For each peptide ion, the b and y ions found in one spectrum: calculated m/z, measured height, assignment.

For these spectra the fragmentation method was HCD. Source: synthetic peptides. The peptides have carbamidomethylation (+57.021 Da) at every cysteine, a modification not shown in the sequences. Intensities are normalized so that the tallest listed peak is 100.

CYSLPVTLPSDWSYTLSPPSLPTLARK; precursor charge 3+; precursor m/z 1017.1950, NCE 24
324.101 [42] <b2>
411.133 [58] <b3>
524.217 [15] <b4>
540.332 [15] <y10 2+>
685.436 [6] <y6>
934.470 [6] <b8>
1058.557 [30] <y19 2+>
1079.657 [30] <y10>
1115.099 [9] <y20 2+>
1165.623 [12] <y21 2+>
1263.684 [100] <y23 2+>
1320.226 [3] <y24 2+>
1363.742 [9] <y25 2+>
1380.821 [3] <y13>

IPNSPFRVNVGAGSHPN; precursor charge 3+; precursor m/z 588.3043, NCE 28
133.061 [24] <y1>
211.144 [19] <b2>
230.114 [100] <y2>
325.187 [5] <b3>
412.219 [14] <b4>
511.226 [5] <y5>
513.280 [10] <b9 2+>
562.814 [10] <b10 2+>
627.821 [10] <y12 2+>
639.284 [33] <y7>
676.347 [86] <y13 2+>
719.863 [71] <y14 2+>
738.353 [5] <y8>
767.400 [24] <b15 2+>
776.884 [100] <y15 2+>
825.411 [71] <y16 2+>

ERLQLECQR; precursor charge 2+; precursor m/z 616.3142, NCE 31
175.119 [23] <y1>
286.151 [22] <b2>
303.178 [6] <y2>
385.214 [2] <b6 2+>
399.235 [6] <b3>
463.208 [30] <y3>
465.229 [3] <b7 2+>
473.742 [3] <y7 2+>
527.294 [11] <b4>
551.793 [100] <y8 2+>
592.251 [23] <y4>
640.378 [15] <b5>
705.335 [29] <y5>
769.420 [36] <b6>
833.393 [19] <y6>
929.451 [11] <b7>
946.477 [37] <y7>
1057.510 [13] <b8>

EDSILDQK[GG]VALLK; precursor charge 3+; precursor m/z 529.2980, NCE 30
147.113 [35] <y1>
245.077 [12] <b2>
260.197 [36] <y2>
332.109 [7] <b3>
373.281 [21] <y3>
393.266 [16] <y6 2+>
444.318 [58] <y4>
445.193 [3] <b4>
457.295 [17] <y7 2+>
514.809 [59] <y8 2+>
522.254 [3] <b8 2+>
543.386 [58] <y5>
558.277 [2] <b5>
571.351 [100] <y9 2+>
627.893 [12] <y10 2+>
671.409 [12] <y11 2+>
673.304 [2] <b6>
728.922 [4] <y12 2+>
785.524 [24] <y6>
913.583 [9] <y7>
1028.610 [22] <y8>
1141.694 [8] <y9>

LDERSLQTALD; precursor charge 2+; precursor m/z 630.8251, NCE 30
134.045 [10] <y1>
229.118 [10] <b2>
247.129 [59] <y2>
301.151 [2] <b5 2+>
318.166 [5] <y3>
419.214 [4] <y4>
421.722 [14] <b7 2+>
452.248 [3] <y8 2+>
472.246 [27] <b8 2+>
507.764 [16] <b9 2+>
514.262 [5] <b4>
564.306 [3] <b10 2+>
601.294 [4] <b5>
714.378 [11] <b6>
842.437 [34] <b7>
903.489 [2] <y8>
943.484 [19] <b8>
1014.521 [100] <b9>
1032.532 [2] <y9>
1147.559 [3] <y10>